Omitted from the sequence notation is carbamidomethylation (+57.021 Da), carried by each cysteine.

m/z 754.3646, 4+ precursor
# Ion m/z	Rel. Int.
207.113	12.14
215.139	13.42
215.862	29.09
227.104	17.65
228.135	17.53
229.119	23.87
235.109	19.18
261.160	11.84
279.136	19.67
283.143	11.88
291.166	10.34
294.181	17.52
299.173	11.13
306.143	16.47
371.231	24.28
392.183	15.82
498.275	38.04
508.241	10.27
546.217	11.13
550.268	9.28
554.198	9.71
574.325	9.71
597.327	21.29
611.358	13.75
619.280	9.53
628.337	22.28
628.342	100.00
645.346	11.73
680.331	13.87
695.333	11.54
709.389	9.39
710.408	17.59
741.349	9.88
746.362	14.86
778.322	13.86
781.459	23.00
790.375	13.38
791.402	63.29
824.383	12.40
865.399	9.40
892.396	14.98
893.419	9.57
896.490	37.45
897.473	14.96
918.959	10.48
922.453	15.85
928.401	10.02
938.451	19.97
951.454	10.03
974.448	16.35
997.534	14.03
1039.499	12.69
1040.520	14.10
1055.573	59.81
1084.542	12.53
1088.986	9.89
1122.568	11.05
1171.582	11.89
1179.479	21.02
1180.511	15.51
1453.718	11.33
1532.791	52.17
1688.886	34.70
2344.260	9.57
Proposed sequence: KIEPELQDDAEVHSHDSSTN[+0.9840]GLIGFFK
Reliability: 0.99
Alternatives: nothing close
Calculated monoisotopic mass: 3013.4305 Da | Share of listed intensity explained: 23% | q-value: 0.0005 | Organism: Danio rerio | Measured neutral mass: 3013.429 Da | Stretches of unproven order: K1-E3, P4-E5, D8-A10, E11-V12, H13-D16, G21-L22, G24-F25, F26-K27
Matched peaks: y2 294.181; b3 371.231; y4 498.275; b5 597.327; y5 611.358; b6 710.408; y7 781.459; y15++ 824.383; y16-NH3++ 865.399; y8 896.490; y17++ 938.451; y9 997.534; y20++ 1088.986; y11 1171.582

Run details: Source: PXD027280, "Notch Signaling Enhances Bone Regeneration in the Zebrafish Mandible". Organism: Danio rerio. Homogenized mandible tissue protein (200 µg) digested by FASP with LysC and trypsin, C18 desalted; nanoUPLC 180 min reversed-phase gradient on Q Exactive HF, positive ESI, Top15 data-dependent HCD. The sample: material: regenerating mandible tissue. The digest was prepared with trypsin. Instrument = Q Exactive HF. Note that fragments of known charge are reported as if singly charged.